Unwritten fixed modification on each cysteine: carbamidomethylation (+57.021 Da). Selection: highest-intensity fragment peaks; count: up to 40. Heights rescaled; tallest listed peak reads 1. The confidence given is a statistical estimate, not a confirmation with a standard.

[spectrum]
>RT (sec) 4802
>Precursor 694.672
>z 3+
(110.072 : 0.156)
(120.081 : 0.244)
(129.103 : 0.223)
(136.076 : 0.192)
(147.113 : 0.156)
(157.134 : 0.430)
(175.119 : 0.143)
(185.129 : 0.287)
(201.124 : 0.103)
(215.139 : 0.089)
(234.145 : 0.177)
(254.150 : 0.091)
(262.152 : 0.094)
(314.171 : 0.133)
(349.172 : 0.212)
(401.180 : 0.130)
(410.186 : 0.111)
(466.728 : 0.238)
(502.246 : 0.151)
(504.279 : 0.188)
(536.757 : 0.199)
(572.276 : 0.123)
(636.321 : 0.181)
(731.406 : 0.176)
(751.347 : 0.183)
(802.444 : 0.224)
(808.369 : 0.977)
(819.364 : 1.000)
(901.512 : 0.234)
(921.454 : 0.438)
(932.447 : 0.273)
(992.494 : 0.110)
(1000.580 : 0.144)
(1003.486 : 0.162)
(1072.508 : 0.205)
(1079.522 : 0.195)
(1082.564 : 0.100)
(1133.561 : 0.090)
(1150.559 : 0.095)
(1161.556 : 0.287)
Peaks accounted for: 120.081 imm. F | 129.103 y1-H2O | 147.113 y1 | 157.134 int. IA-CO | 185.129 int. IA | 201.124 int. TV | 234.145 y2 | 314.171 int. EIA | 349.172 y3 | 401.180 b7-H2O 2+ | 410.186 b7 2+ | 466.728 b8 2+ | 502.246 b9 2+ | 536.757 b10-H2O 2+ | 572.276 b11-H2O 2+ | 636.321 y6 | 751.347 y7 | 808.369 y8 | 819.364 b7 | 921.454 y9 | 932.447 b8 | 992.494 y10 | 1003.486 b9 | 1072.508 b10-H2O | 1079.522 y11 | 1133.561 a11 | 1150.559 y12 | 1161.556 b11
Call: DRPSFSEIASALGDSTVDSK
Chance of being right: 0.99
Also possible: none in contention
Modifications: none
Calculated mass: 2080.9913 Da
Matched intensity: 80%
Protein match: Inactive tyrosine-protein kinase 7 (PTK7, Q13308)
Location: 1050-1069
Species: Homo sapiens
Precursor neutral mass: 2080.994 Da
Order not fixed by the main ion series: D1-E7, S15-V17

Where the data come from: Source species: Homo sapiens. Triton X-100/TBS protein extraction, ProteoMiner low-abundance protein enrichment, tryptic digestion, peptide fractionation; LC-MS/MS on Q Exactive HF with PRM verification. Sample details: material: bladder tissue; method: LC-MS/MS, Q Exactive HF. Cleavage enzyme: trypsin. Peptide fragmentation: HCD.